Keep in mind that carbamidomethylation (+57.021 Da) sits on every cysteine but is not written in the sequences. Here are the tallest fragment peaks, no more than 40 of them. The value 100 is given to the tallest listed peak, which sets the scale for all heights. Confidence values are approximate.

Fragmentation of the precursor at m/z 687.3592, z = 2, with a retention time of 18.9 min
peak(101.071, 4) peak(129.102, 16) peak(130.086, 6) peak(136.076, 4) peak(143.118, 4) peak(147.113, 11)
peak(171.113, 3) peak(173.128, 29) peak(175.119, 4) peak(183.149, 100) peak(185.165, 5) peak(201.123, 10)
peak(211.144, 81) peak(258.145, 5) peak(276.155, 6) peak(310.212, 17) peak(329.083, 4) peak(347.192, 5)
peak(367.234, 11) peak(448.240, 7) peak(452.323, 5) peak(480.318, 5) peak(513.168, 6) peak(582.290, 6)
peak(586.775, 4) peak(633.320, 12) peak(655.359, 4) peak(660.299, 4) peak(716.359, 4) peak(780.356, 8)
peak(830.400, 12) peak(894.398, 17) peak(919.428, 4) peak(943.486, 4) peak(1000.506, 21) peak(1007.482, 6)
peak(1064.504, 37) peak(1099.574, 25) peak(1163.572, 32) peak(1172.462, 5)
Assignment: PIVGLNM[Oxidation]GQTAEK (firm)
PTMs: oxidation on M7
Chemical formula: C58H100N16O20S
Monoisotopic mass: 1372.7021 Da
Share of listed intensity explained: 86%
Cleavages seen: 10 of 12
Neutral mass: 1372.704 Da
Order not fixed by the main ion series: P1-I2, G8-Q9
Fragment assignments:
a2 183.149
b2 211.144
y10 1064.504
y11 1163.572
y11-CH4SO 1099.574
y10-CH4SO 1000.506
y8 894.398
b3 310.212
y1-H2O 129.102
y8-CH4SO 830.400
y6 633.320
y1 147.113
b4 367.234
y7 780.356
y4 448.240
y9 1007.482
y11++ 582.290
y1-NH3 130.086
y2 276.155
a5 452.323
y3 347.192
y2-H2O 258.145
b5 480.318
y7-CH4SO 716.359
y9-CH4SO 943.486
precursor-CH4SO++ 655.359
immonium Q 101.071
int GL-CO 143.118
int GL 171.113

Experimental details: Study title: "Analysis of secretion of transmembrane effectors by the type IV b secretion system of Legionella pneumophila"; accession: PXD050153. The analysed material came from Legionella pneumophila. Proteolysis: trypsin. Mass spectrometer Q Exactive, fragmentation HCD.